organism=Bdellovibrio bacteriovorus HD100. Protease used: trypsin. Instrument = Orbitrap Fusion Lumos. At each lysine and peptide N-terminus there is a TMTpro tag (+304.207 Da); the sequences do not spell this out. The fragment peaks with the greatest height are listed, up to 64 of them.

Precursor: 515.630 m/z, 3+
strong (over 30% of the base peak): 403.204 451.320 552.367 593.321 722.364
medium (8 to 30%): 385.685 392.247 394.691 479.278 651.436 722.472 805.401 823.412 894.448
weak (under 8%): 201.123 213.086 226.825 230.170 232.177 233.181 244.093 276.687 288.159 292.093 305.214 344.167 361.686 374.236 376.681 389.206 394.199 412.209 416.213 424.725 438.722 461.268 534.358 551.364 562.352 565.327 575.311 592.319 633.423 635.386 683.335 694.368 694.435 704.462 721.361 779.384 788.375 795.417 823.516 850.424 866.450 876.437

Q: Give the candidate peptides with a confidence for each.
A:
  SSNETAVTK (0.99)

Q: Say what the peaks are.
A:
451.320,y1
552.367,y2
276.687,y2++
651.436,y3
722.472,y4
823.516,y5
392.247,b1
479.278,b2
593.321,b3
722.364,b4
823.412,b5
894.448,b6
534.358,y2-H2O
633.423,y3-H2O
704.462,y4-H2O
461.268,b2-H2O
575.311,b3-H2O
805.401,b5-H2O
876.437,b6-H2O
565.327,a3
694.368,a4
795.417,a5
866.450,a6
201.123,int. VT
244.093,int. NE
305.214,whole tag

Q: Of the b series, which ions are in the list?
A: b1, b2, b3, b4, b5 and b6.

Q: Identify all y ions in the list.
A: y1, y2, y3, y4 and y5.

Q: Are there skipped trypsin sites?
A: Count: 0.

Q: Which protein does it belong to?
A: Putative hemagglutinin/hemolysin-related protein (Bd0209, Q6MR86), residues 126 to 134.